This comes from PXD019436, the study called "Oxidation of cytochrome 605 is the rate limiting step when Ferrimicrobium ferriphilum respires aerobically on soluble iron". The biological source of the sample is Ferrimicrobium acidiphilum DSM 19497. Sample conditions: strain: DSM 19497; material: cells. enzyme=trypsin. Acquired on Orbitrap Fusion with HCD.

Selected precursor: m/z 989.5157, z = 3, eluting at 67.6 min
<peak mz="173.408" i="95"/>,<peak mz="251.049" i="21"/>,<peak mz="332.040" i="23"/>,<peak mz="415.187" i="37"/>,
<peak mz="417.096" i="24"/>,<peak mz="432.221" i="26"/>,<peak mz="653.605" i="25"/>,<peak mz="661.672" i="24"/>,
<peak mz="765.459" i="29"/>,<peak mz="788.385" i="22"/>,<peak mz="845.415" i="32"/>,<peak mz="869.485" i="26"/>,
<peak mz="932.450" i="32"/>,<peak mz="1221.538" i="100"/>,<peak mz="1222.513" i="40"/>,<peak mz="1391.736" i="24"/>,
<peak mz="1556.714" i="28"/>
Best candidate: DALDPGVVLEAVLVQLISDSSGGADLEQR
Confidence in the match: 60%
Competing matches: -
Neutral mass: 2965.525 Da
Annotation:
<peak mz="173.408" i="95"/> [none],<peak mz="251.049" i="21"/> [none],<peak mz="332.040" i="23"/> [none],<peak mz="415.187" i="37"/> [b4],
<peak mz="417.096" i="24"/> [none],<peak mz="432.221" i="26"/> [y3],<peak mz="653.605" i="25"/> [none],<peak mz="661.672" i="24"/> [none],
<peak mz="765.459" i="29"/> [none],<peak mz="788.385" i="22"/> [y7],<peak mz="845.415" i="32"/> [y8],<peak mz="869.485" i="26"/> [none],
<peak mz="932.450" i="32"/> [y9],<peak mz="1221.538" i="100"/> [y12],<peak mz="1222.513" i="40"/> [none],<peak mz="1391.736" i="24"/> [none],
<peak mz="1556.714" i="28"/> [none]